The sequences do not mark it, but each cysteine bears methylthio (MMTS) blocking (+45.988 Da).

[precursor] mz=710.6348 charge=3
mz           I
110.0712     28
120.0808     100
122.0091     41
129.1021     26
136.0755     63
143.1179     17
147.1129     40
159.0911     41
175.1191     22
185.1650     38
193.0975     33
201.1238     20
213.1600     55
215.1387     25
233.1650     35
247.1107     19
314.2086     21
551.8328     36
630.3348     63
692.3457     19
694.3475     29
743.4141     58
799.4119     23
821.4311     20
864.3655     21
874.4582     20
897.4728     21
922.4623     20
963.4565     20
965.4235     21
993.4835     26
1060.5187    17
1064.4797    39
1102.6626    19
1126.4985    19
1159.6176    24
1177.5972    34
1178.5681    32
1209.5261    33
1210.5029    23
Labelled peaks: 175.1191: y1 +R; 630.3348: y5; 743.4141: y6 +I; 874.4582: y7 +M; 1060.5187: y9 +DA; 1209.5261: y10 +C
Peptide call: ECNMGNLICDAMINNNLR (90%)
PTMs: only the fixed ones | Bond coverage: 6 of 17

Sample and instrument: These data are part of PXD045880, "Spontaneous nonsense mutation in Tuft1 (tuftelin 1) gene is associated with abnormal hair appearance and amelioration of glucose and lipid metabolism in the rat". The specimen is from Rattus norvegicus. The sample: strain: BXH6 recombinant inbred; material: liver; genotype: wild type. Proteins were cut into peptides with trypsin. Setup: Orbitrap Exploris 480, HCD.